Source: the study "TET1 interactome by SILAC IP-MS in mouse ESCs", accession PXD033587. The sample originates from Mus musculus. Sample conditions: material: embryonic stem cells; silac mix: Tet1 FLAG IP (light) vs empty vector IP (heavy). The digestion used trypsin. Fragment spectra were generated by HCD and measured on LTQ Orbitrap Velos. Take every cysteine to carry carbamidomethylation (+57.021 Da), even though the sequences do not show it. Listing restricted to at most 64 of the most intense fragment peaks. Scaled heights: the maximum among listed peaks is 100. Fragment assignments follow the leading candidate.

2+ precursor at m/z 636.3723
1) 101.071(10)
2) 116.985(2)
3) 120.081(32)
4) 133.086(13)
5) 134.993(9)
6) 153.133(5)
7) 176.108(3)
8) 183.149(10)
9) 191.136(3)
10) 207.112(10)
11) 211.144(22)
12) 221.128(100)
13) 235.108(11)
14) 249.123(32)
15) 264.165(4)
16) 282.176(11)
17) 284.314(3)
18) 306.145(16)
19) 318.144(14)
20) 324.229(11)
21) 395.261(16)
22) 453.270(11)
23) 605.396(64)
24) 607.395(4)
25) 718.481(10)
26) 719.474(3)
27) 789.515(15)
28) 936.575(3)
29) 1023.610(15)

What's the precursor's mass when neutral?
1270.730 Da; that is (m/z − 1.00728) times 2.

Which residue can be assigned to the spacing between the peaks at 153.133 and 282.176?
The spacing comes out at 129.043. That corresponds to glutamate (E), residue mass 129.043.

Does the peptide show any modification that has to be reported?
Reportable modification: yes; a heavy SILAC label on K11.

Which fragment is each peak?
* 153.13 = y1 +K[+6.0201]
* 282.18 = y2 +E
* 395.26 = y3 +I
* 605.40 = y5 +PL
* 718.48 = y6 +I
* 789.52 = y7 +A
* 936.58 = y8 +F
* 1023.61 = y9 +S
* 249.12 = b2 +TF
* 264.17 = y2-H2O
* 318.14 = b3-H2O
* 221.13 = a2
* 183.15 = int IP-CO
* 207.11 = int FS-CO
* 211.14 = int IP
* 235.11 = int FS
* 306.15 = int SFA
* 324.23 = int IPL
* 453.27 = int PLIE
* 120.08 = F immonium

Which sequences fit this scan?
TFSFAIPLIEK[+6.0201], 0.99

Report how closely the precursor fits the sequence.
+2.5 ppm, based on a calculated m/z of 636.3707.

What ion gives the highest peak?
Assignment for m/z 221.128: a2, i.e. the first 2 residues (TF), charge 1+, minus CO.